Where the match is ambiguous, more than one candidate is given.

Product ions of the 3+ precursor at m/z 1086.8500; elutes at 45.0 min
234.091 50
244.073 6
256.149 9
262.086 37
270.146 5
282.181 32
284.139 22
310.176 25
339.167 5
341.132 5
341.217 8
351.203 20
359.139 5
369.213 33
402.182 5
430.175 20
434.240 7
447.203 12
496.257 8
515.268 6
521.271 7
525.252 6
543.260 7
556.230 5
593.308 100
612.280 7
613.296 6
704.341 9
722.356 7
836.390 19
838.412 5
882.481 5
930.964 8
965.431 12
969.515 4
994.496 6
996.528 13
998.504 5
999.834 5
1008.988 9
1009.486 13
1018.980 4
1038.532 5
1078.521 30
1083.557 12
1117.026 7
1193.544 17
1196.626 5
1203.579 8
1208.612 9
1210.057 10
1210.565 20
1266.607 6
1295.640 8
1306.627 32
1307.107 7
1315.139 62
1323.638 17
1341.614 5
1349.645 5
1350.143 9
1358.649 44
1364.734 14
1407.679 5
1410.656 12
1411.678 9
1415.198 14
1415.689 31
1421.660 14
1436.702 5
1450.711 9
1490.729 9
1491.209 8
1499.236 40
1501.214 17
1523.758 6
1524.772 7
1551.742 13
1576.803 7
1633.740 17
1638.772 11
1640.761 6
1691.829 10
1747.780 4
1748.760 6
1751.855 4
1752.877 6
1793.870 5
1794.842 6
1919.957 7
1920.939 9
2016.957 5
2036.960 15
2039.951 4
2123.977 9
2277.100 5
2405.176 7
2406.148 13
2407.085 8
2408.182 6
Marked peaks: 234.091 a2, 244.073 b2-H2O, 262.086 b2, 270.146 internal TPA, 282.181 internal PAL, 284.139 internal PW, 310.176 y2, 341.132 b3-H2O, 359.139 b3, 369.213 internal PALS, 402.182 a4, 430.175 b4, 447.203 internal PWY, 496.257 y3, 515.268 a5, 525.252 b5-H2O, 543.260 b5, 593.308 y4, 612.280 b6-H2O, 613.296 internal PIWTD, 704.341 y5-H2O, 722.356 y5, 836.390 y6, 965.431 y7, 1008.988 y16++, 1009.486 y16++ isotope, 1078.521 y8, 1117.026 y18++, 1193.544 y9, 1203.579 b21-NH3++, 1210.057 y19++, 1210.565 y19++ isotope, 1266.607 y20++, 1306.627 y10, 1315.139 y21++, 1349.645 y22-H2O++, 1350.143 y22-NH3++, 1358.649 y22++, 1415.198 y23++, 1415.689 y23++ isotope, 1421.660 y11, 1450.711 y24++, 1490.729 y25-NH3++, 1499.236 y25++, 1633.740 y13, 1747.780 y14, 2016.957 y16, 2277.100 b20-NH3, 2406.148 b21-NH3
Possible identities:
1. C(+57.02)TPALSPIWTDRINPDDIDLENEPWYK (very strong, 99%)
Calculated monoisotopic mass: 3257.5339 Da
Observed mass: 3257.528 Da

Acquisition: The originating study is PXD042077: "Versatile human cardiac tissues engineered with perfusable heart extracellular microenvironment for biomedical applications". Sample organism: Sus scrofa domesticus. Sample details: material: decellularized heart extracellular matrix hydrogel. The peptides come from proteins digested with trypsin. Recorded with HCD fragmentation (instrument: Q Exactive HF).